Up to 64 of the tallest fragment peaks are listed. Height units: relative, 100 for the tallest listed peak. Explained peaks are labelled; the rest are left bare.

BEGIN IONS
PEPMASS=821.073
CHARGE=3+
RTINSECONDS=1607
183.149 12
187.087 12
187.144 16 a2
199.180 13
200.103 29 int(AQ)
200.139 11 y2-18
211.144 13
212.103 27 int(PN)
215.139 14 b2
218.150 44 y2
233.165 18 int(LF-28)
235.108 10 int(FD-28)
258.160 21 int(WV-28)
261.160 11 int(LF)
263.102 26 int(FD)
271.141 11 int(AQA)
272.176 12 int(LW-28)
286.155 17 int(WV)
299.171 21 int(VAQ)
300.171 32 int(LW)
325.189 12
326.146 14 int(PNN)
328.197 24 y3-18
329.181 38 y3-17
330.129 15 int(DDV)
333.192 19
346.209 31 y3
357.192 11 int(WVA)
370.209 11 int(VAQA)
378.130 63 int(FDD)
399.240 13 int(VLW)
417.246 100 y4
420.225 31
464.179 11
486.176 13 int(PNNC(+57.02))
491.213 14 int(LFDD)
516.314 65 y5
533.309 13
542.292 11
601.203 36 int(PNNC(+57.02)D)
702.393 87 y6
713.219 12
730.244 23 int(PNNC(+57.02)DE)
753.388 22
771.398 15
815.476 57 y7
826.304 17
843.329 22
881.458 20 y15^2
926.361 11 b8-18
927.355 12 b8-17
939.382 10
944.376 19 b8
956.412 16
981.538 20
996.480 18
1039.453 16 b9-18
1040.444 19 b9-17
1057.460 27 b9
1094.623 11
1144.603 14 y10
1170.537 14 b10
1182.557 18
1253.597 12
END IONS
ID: LTPNNC(+57.02)DELLFDDVLWVAQAK, confident, 99%
Mods: carbamidomethylation on C6
Chemical formula: C110H169N27O35S
Theoretical neutral mass: 2460.1995 Da
Bonds covered: 12 of 20
Observed mass: 2460.197 Da

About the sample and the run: Protease for the digest: trypsin. These are HCD spectra acquired on Q Exactive.